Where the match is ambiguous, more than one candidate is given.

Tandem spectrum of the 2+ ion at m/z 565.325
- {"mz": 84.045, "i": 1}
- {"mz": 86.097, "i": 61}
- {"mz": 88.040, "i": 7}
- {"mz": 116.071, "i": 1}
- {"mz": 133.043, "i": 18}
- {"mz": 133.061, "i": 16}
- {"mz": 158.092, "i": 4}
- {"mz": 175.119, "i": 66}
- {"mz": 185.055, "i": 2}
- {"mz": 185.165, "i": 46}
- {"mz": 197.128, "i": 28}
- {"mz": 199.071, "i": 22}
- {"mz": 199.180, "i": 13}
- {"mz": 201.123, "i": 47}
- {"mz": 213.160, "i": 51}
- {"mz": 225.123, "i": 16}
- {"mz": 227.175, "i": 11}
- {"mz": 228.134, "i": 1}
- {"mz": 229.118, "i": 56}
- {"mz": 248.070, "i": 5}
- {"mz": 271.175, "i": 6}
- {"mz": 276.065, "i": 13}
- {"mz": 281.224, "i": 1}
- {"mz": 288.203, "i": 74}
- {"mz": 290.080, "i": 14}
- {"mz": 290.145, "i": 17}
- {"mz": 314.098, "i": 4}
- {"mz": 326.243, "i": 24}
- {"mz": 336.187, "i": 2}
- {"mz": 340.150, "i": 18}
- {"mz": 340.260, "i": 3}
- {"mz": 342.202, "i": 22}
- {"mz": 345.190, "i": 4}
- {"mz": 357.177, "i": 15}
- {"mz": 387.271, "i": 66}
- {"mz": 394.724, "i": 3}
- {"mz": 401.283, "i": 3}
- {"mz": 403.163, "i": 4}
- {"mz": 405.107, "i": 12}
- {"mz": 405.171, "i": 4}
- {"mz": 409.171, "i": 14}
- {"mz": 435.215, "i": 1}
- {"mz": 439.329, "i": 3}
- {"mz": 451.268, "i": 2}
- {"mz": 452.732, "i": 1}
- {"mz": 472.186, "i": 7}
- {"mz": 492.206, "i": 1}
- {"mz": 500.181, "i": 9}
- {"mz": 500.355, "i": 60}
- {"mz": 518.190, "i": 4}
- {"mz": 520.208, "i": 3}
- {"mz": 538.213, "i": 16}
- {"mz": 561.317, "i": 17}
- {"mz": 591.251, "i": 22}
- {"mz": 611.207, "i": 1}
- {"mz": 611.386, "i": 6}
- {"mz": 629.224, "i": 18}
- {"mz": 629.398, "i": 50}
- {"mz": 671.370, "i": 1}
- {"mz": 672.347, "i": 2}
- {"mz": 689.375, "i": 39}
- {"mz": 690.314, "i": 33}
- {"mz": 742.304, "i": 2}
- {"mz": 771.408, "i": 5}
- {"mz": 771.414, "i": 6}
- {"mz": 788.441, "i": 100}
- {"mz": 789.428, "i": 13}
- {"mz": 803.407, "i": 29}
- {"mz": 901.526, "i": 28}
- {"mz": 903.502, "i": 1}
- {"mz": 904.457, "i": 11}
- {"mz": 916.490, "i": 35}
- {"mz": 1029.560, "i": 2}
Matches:
  DLIVQC[+57.0215]LLR 99%
Modifications: carbamidomethylation on C6
Formula: C49H88N14O14S
Calculated mass: 1128.6325 Da
Intensity explained: 54%
Backbone bonds with an ion: 7 of 8
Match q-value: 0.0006
Stretches of unproven order: D1-L2
Peak labels:
m/z 175.119: y1
m/z 288.203: y2
m/z 401.283: y3
m/z 561.317: y4
m/z 689.375: y5
m/z 345.190: y5(2+)
m/z 788.441: y6
m/z 394.724: y6(2+)
m/z 901.526: y7
m/z 451.268: y7(2+)
m/z 229.118: b2
m/z 342.202: b3
m/z 158.092: y1-NH3
m/z 271.175: y2-NH3
m/z 672.347: y5-NH3
m/z 771.414: y6-NH3
m/z 88.040: a1
m/z 201.123: a2
m/z 185.165: int. IV-CO
m/z 199.180: int. LI-CO
m/z 213.160: int. IV
m/z 227.175: int. LI
m/z 228.134: int. VQ
m/z 326.243: int. LIV
m/z 84.045: Imm-Q-NH3
m/z 86.097: Imm-L/I
m/z 133.043: Imm-C(cam)

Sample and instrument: The sample originates from Arabidopsis thaliana. Sample details: strain: Col-0; material: root; treatment: biotin 150 µM, 1 h; extract: streptavidin pull-down of biotinylated proteins. The peptides result from digestion with trypsin. MS/MS acquired on Q Exactive HF. Multiply charged fragments may be listed at their singly charged m/z, since the data were charge-deconvoluted.